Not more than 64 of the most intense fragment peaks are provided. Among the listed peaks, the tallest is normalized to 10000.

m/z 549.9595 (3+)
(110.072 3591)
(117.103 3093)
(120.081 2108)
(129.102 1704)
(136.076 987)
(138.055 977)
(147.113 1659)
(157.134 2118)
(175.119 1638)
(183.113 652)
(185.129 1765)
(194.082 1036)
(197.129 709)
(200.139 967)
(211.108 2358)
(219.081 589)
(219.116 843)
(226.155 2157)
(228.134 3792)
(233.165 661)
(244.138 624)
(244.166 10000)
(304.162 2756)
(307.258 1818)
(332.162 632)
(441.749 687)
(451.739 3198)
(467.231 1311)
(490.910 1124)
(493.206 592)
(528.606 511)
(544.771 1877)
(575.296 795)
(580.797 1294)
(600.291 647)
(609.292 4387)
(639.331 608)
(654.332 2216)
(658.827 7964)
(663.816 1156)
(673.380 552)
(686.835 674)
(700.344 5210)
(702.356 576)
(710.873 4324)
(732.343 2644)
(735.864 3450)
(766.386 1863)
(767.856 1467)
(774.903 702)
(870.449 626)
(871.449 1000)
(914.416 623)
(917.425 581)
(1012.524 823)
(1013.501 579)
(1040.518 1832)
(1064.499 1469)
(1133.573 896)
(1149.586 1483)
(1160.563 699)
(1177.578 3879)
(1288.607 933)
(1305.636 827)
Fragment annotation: 244.166 -> y2, 710.873 -> y11^2+, 228.134 -> b2, 110.072 -> imm. H, 211.108 -> b2-NH3, 654.332 -> y10^2+, 226.155 -> y2-H2O, 120.081 -> imm. F, 129.102 -> y1-H2O, 147.113 -> y1, 580.797 -> y9^2+, 136.076 -> imm. Y, 200.139 -> a2, 774.903 -> y12^2+, 441.749 -> y7^2+, 702.356 -> y11-NH3^2+
Candidate: VQLFYDRTPFHPK (secure, 99%)
Modifications: none
Formula: C79H114N20O19
Monoisotopic mass: 1646.8569 Da
Precursor error: -0.1 ppm
Intensity explained: 34%
Precursor neutral mass: 1646.857 Da

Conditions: Biological source: Ixodes ricinus. Experimental condition: material: whole tick protein extract (pooled ticks). The proteins underwent trypsin digestion. Measured on Q Exactive HF (HCD).